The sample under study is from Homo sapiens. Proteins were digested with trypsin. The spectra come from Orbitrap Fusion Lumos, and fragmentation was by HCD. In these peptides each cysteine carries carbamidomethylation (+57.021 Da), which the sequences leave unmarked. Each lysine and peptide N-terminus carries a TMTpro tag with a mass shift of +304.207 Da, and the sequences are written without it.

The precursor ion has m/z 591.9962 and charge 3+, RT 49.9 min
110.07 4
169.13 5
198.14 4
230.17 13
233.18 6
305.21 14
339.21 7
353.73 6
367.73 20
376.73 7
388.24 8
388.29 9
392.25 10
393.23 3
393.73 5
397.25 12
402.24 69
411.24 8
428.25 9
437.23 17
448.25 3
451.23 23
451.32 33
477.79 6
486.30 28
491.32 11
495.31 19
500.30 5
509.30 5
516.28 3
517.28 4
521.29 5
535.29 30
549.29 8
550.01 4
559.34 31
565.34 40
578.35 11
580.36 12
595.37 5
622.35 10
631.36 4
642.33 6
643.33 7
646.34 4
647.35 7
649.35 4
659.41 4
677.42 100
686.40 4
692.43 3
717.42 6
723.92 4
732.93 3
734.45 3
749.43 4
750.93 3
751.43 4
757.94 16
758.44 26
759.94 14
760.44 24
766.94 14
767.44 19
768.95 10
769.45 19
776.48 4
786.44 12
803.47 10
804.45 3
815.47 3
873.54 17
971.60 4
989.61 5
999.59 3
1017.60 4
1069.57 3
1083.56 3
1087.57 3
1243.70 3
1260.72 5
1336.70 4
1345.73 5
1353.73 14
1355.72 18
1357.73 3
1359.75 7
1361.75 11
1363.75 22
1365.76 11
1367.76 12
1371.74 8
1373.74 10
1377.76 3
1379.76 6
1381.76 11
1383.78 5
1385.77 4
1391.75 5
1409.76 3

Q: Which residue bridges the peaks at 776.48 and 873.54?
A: The observed gap, 97.06, agrees with the residue mass of proline (P), 97.05.

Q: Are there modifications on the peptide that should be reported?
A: Yes; phosphorylation on S5.

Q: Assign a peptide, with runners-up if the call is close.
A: SVSRS[Phospho]PVPEK
Posterior probability: 0.99

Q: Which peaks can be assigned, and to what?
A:
m/z 305.21: whole tag
m/z 339.21: y3++
m/z 367.73: b4++
m/z 392.25: b1
m/z 402.24: b5-H3PO4++
m/z 451.23: b5++
m/z 451.32: y1
m/z 491.32: b2
m/z 500.30: b7-H3PO4++
m/z 549.29: b7++
m/z 559.34: precursor-H3PO4+++
m/z 578.35: b3
m/z 580.36: y2
m/z 642.33: y8++
m/z 659.41: y3-H2O
m/z 677.42: y3
m/z 717.42: b4-NH3
m/z 734.45: b4
m/z 776.48: y4
m/z 803.47: b5-H3PO4
m/z 873.54: y5
m/z 999.59: b7-H3PO4

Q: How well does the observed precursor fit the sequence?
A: The mass error is -0.9 ppm, as the calculated m/z is 591.9967.

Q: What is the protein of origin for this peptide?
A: Serine/arginine-rich splicing factor 5 (SRSF5, Q13243), residues 229 to 238.